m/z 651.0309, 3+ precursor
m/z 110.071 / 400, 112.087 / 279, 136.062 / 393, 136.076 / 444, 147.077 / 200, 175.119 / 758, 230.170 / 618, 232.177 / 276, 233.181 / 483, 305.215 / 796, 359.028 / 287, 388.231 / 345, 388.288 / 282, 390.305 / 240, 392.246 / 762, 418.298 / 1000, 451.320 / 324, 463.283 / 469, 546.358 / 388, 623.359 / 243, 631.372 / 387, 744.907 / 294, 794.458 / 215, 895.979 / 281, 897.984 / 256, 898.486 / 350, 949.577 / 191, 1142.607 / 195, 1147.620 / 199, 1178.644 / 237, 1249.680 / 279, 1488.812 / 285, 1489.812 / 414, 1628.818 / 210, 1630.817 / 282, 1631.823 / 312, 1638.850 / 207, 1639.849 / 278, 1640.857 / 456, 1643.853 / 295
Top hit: (+304.21)-SAPAAAGGDK(+304.21)EAAAR 0.99
Mods: a TMTpro tag on the N-terminus and a TMTpro tag on K10; Elemental formula: C70[13C]14H141N21[15N]4O27; Precursor mass error: -3.6 ppm; Intensity explained: 38%; Bonds covered: 8 of 14; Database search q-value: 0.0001; Protein: Neurabin-2 (PPP1R9B, Q96SB3); Protein positions: 154-168; Neutral mass: 1950.071 Da; Residues the ladder does not order: P3-A4, G7-D9, K10-E11
Assigned peaks:
305.22 tag ion
392.25 b1
175.12 y1
463.28 b2
1489.81 y13 isotope
631.37 b4
388.23 y4
744.91 y13²⁺
1488.81 y13
1249.68 y10
112.09 R-NH3 immonium
1178.64 y9
949.58 y6

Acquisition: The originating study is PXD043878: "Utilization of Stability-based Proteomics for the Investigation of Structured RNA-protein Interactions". The sample is from Homo sapiens. The sample was digested using trypsin. Spectra were acquired by HCD fragmentation; the instrument was Orbitrap Exploris 480.